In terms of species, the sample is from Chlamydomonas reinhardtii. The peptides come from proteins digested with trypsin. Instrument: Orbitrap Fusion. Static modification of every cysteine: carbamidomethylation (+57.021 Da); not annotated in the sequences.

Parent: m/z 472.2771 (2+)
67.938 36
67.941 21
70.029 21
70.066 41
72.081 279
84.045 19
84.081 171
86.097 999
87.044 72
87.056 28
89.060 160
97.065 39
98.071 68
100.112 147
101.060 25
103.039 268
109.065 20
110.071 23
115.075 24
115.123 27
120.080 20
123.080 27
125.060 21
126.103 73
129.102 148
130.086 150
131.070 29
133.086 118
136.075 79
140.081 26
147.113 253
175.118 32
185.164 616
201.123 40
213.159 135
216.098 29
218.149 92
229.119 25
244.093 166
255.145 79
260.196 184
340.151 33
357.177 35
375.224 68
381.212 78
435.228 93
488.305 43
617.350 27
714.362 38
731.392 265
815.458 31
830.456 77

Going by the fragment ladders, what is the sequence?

The precursor appears at m/z 472.2771 with charge 2+; its neutral mass is 942.540 Da.

y ions, from the C-terminus, starting at water plus a proton (19.018):
y1 147.113: +128.095 = K
y2 260.196: +113.083 = L/I
y3 375.224: +115.028 = D
y4 488.305: +113.081 = L/I
y5 617.350: +129.045 = E
y6 731.392: +114.042 = N
y7 830.456: +99.064 = V
End of the y ladder to MH+: 113.09 = L/I

Result: LVNELDIK, 942.539 Da (calculated). Telling L from I takes more than these masses.

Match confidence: secure
Fragment matches: 86.097 [L/I immonium] | 185.164 [a2+] | 72.081 [V immonium] | 731.392 [y6+] | 147.113 [y1+] | 260.196 [y2+] | 84.081 [K-NH3 immonium] | 244.093 [internal NE] | 130.086 [y1-NH3+] | 129.102 [y1-H2O+] | 213.159 [b2+] | 830.456 [y7+] | 375.224 [y3+] | 488.305 [y4+] | 201.123 [internal LD-CO] | 714.362 [y6-NH3+] | 357.177 [internal NEL] | 216.098 [internal NE-CO] | 87.056 [N immonium] | 617.350 [y5+] | 229.119 [internal LD] | 84.045 [E-H2O immonium]